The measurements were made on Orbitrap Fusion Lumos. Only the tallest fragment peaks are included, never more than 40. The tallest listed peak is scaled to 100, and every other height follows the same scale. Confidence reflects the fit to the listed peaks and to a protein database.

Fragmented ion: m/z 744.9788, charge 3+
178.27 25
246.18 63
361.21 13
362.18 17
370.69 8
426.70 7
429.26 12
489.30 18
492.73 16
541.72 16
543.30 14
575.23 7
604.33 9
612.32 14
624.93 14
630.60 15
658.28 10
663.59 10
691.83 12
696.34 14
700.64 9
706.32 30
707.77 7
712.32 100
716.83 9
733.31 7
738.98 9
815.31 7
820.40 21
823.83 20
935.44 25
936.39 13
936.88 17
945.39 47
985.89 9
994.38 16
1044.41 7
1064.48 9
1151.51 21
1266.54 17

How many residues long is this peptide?
Residue count: 19.

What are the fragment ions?
y2 +VK (246.18) | y3 +D (361.21) | y4 +K (489.30) | y5 +D (604.33) | y7 +SE (820.40) | y8 +D (935.44) | y9 +E (1064.48) | y10 +S (1151.51) | y11 +D (1266.54) | b4 (429.26) | b5 +N (543.30) | b9^2 (541.72) | b14^2 (815.31) | b17^2 +DKD (994.38) | b6-H3PO4 (612.32) | b7-H3PO4^2 (370.69) | b9-H3PO4^2 (492.73) | b12-H3PO4^2 (658.28) | b15-H3PO4^2 (823.83) | b17-H3PO4^2 (945.39) | precursor-H3PO4^3 (712.32) | precursor-H2O^3 (738.98)

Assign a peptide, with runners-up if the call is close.
RSGKNS[Phospho]QEDSEDSEDKDVK 98%

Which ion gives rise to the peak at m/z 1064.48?
Ion y9 is the peak at m/z 1064.48: the last 9 residues (EDSEDKDVK), charge 1+.

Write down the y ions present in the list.
y2, y3, y4, y5, y7, y8, y9, y10 and y11.